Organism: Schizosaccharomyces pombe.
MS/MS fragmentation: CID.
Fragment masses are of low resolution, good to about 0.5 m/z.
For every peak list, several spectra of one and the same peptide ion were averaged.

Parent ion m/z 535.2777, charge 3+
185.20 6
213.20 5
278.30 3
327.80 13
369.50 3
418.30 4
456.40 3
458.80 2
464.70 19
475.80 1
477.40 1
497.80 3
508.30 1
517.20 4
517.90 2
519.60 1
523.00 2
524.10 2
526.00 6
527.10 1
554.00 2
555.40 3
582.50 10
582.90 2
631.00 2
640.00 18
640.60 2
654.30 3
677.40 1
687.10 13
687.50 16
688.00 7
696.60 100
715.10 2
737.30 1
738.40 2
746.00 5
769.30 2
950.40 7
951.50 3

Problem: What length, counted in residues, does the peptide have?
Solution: Its length is 14 residues.

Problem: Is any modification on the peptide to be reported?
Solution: None.

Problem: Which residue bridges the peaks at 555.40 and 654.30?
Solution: The gap comes to 98.90. The residue that fits is valine (V), residue mass 99.07.

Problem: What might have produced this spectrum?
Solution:
  LVIDGHSIDVHNER, secure

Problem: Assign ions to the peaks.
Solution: 696.60 [y12++], 464.70 [y12+++], 640.00 [y11++], 687.50 [y12-H2O++], 327.80 [y5++], 582.50 [y10++], 950.40 [b9], 185.20 [a2], 213.20 [b2], 746.00 [y13++], 497.80 [y13+++], 654.30 [y5], 278.30 [y4++], 555.40 [y4]

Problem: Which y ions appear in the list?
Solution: y4, y5, y10, y11, y12 and y13.

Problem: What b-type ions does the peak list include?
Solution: b2 and b9.

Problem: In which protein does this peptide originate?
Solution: Glyceraldehyde-3-phosphate dehydrogenase 2 (gpd3, O43026), residues 67 to 80.